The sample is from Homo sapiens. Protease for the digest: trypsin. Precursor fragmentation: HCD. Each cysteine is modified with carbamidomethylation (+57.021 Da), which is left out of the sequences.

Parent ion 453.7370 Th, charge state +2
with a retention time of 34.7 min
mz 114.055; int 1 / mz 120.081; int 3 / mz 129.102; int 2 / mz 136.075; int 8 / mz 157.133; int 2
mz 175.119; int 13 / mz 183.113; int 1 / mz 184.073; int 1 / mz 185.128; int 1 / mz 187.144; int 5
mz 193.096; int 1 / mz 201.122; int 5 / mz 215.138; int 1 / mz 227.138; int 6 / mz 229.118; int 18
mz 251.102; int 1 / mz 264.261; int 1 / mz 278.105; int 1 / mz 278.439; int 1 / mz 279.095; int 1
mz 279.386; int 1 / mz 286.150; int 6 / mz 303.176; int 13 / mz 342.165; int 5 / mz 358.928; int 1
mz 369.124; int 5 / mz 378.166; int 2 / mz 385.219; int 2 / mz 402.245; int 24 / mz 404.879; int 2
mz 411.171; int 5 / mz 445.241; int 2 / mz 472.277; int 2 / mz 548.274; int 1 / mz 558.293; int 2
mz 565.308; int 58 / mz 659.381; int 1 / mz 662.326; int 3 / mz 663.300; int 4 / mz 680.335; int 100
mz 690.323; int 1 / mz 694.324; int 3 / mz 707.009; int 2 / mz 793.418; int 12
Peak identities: 175.119 y1 +R | 303.176 y2 +Q | 402.245 y3 +V | 565.308 y4 +Y | 680.335 y5 +D | 793.418 y6 +I | 114.055 b1 +(+42.01)-A | 227.138 b2 +I | 342.165 b3 +D | 286.150 y2-NH3 | 385.219 y3-NH3 | 662.326 y5-H2O | 201.122 internal ID-CO | 229.118 internal ID | 251.102 internal DY-CO | 279.095 internal DY | 378.166 internal DYV | 136.075 imm Y
Possible identities:
  (+42.01)-AIDYVQR [high]
Mods: acetylation on the N-terminus
Formula: C40H63N11O13
Monoisotopic mass: 905.4607 Da
Precursor error: -1.4 ppm
Share of listed intensity explained: 84%
Bonds covered: 6 of 6
Neutral mass: 905.459 Da
Order not fixed by the main ion series: none